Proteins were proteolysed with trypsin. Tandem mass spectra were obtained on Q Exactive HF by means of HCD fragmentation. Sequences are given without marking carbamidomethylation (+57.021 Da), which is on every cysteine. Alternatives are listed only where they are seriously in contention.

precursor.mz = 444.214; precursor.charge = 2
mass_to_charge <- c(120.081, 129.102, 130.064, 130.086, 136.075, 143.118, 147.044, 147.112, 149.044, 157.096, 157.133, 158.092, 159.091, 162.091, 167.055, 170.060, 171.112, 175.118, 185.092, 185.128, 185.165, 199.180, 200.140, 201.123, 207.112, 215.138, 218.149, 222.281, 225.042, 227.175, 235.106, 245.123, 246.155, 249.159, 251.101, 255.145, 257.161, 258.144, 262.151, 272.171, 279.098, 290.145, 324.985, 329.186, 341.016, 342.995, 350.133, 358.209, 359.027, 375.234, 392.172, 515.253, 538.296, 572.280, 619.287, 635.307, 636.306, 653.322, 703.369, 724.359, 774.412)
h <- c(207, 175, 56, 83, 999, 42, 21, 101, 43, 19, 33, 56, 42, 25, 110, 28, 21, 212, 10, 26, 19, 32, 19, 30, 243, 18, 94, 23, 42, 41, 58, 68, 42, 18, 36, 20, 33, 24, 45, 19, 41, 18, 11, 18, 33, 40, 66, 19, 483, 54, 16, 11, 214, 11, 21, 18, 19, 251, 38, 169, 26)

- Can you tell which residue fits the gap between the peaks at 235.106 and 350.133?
  Subtraction gives 115.027, which matches the residue mass of aspartate (D) (115.027).

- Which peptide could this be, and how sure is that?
  YADYISR
Confidence: 99%
Alternatives: none

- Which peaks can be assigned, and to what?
  175.12 → y1
262.15 → y2
375.23 → y3
538.30 → y4
653.32 → y5
724.36 → y6
235.11 → b2
350.13 → b3
158.09 → y1-NH3
245.12 → y2-NH3
358.21 → y3-NH3
635.31 → y5-H2O
207.11 → a2
201.12 → int. IS
251.10 → int. DY-CO
279.10 → int. DY
136.08 → Imm-Y

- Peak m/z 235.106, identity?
  For m/z 235.106, the assignment is b2: the first 2 residues (YA), charge 1+.